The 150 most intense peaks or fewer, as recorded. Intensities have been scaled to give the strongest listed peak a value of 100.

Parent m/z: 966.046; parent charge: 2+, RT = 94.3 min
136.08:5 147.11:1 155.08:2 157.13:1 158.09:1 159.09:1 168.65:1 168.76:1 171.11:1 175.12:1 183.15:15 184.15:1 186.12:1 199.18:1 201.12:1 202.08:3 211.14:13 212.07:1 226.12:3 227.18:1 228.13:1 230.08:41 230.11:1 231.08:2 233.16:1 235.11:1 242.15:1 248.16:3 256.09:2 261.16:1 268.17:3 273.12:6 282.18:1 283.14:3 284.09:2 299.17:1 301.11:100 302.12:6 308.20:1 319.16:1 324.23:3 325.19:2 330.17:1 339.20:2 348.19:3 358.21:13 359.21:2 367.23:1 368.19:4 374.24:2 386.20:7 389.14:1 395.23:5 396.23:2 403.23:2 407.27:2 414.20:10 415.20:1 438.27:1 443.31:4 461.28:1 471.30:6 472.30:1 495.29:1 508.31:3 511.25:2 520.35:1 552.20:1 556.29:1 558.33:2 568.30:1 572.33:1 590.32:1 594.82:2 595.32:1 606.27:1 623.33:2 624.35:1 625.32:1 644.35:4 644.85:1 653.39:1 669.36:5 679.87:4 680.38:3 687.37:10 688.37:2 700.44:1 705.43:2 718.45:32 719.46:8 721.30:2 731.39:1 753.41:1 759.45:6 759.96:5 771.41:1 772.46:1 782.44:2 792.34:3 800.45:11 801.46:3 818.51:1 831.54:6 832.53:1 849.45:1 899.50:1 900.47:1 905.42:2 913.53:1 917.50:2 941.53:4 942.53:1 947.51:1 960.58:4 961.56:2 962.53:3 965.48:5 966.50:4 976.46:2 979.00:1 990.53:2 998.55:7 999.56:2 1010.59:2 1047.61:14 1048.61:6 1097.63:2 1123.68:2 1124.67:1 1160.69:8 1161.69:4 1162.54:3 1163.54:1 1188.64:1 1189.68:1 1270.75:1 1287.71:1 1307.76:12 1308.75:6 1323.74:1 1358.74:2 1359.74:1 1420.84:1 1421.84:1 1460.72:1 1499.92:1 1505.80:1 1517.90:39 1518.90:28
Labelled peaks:
m/z 147.11: y1
m/z 183.15: int. IP-CO
m/z 184.15: int. IP-CO iso1
m/z 199.18: int. LL-CO
m/z 201.12: int. LS
m/z 202.08: a2
m/z 211.14: int. IP
m/z 212.07: b2-H2O
m/z 227.18: int. LL
m/z 230.08: b2
m/z 231.08: b2 iso1
m/z 233.16: int. IF-CO
m/z 248.16: y2
m/z 261.16: int. IF
m/z 273.12: a3
m/z 282.18: int. AIP
m/z 301.11: b3
m/z 302.12: b3 iso1
m/z 324.23: int. IPI
m/z 330.17: int. LSE
m/z 348.19: int. FLS
m/z 358.21: int. PIF
m/z 359.21: int. PIF iso1
m/z 374.24: int. IFL
m/z 386.20: a4
m/z 395.23: y3
m/z 396.23: y3 iso1
m/z 414.20: b4
m/z 461.28: int. IFLS
m/z 471.30: int. IPIF
m/z 472.30: int. IPIF iso1
m/z 508.31: y4
m/z 511.25: b5
m/z 558.33: int. PIFLS
m/z 572.33: y10-NH3(2+)
m/z 687.37: int. PIFLSE
m/z 688.37: int. PIFLSE iso1
m/z 700.44: y6-H2O
m/z 718.45: y6
m/z 719.46: y6 iso1
m/z 759.45: y13(2+)
m/z 759.96: y13(2+) iso1
m/z 771.41: b7
m/z 831.54: y7
m/z 960.58: y8
m/z 1047.61: y9
m/z 1048.61: y9 iso1
m/z 1160.69: y10
m/z 1161.69: y10 iso1
m/z 1307.76: y11
m/z 1420.84: y12
m/z 1421.84: y12 iso1
m/z 1517.90: y13
m/z 1518.90: y13 iso1
Rank 1: (+57.02)-GDAIPIFLSEIPLLFTK, leaning

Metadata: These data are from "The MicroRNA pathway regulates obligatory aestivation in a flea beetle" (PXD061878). Organism(s): Psylliodes chrysocephalus. Sample details: material: whole body, adult females (pool of 4). The digest was prepared with trypsin. Spectra were acquired by HCD fragmentation; the instrument was Q Exactive.